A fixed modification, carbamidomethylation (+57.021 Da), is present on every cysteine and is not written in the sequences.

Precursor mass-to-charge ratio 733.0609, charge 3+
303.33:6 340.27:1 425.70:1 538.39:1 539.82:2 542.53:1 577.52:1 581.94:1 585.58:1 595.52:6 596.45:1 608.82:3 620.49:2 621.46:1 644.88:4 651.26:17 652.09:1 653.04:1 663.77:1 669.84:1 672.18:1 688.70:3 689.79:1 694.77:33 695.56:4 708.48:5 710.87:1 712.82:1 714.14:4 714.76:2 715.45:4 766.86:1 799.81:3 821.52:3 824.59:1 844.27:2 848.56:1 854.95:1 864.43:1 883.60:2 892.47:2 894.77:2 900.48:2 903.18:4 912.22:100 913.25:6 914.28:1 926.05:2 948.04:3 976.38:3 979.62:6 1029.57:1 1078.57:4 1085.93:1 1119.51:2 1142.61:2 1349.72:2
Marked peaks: y2+ = 303.33, y4+ = 595.52, y4+ iso1 = 596.45, y17+++ = 651.26, y18+++ = 694.77, y5+ = 708.48, y14++ = 799.81, y6+ = 821.52, b16++ = 883.60, y16-H2O++ = 903.18, y16++ = 912.22, b17++ = 948.04, y17++ = 976.38, y8+ = 979.62, y9+ = 1078.57
Suggested sequence: DMKPQTFASLVSALLYEKR (confidence 0.99)
Elemental formula: C99H161N25O29S; Precursor error: -0.2 ppm; Protein match: Proteasome subunit beta type-3 (PBC1, Q9LST7); Organism: Oryza sativa; Precursor neutral mass: 2196.161 Da

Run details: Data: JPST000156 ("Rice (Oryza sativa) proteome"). The sample was sourced from Oryza sativa. Experimental condition: material: undifferentiated cultured cells; extract: tryptic digest. Protease: trypsin. The measurements were made on LTQ Orbitrap. Fragment masses are of low resolution, good to about 0.5 m/z.